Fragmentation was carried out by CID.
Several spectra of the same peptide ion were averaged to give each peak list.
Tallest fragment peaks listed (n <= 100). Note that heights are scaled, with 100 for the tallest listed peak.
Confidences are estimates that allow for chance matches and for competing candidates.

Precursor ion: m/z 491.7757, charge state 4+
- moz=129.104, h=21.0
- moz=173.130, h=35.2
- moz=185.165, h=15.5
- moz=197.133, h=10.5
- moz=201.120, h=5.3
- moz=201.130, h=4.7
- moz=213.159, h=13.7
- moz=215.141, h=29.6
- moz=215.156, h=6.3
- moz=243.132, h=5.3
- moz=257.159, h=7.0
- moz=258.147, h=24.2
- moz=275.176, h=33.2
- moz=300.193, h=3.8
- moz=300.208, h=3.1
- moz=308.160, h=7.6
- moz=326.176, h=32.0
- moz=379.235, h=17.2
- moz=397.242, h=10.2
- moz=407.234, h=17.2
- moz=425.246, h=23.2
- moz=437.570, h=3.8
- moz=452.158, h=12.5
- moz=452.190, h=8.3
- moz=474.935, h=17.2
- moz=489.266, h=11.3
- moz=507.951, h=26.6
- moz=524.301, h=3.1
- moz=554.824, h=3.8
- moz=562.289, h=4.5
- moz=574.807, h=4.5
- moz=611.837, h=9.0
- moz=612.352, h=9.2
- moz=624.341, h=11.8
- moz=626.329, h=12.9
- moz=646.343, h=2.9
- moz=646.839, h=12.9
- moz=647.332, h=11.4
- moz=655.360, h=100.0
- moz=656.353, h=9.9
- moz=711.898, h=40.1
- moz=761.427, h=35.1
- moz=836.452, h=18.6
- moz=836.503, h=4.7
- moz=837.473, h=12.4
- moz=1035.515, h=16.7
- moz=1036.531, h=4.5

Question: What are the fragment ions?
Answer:
655.360,y(12)++
711.898,y(13)++
761.427,y(14)++
275.176,y(2)
326.176,b(3)-H2O
215.141,a(2)
507.951,y(14)+++
258.147,y(2)-NH3
425.246,b(4)-H2O
129.104,y(1)-H2O
836.452,y(7)
474.935,y(13)+++
185.165,internal-VI-CO
213.159,internal-VI
626.329,y(5)
646.839,y(12)-NH3++
647.332,y(12)-NH3++ isotope
489.266,y(4)
612.352,y(17)+++
611.837,y(11)++
257.159,y(2)-H2O
243.132,b(2)
300.193,internal-TVV
554.824,y(10)++
524.301,b(5)-H2O
646.343,y(12)-H2O++

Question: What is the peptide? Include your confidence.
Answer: {"EITVVISNGSKPIHVDQK": 0.99}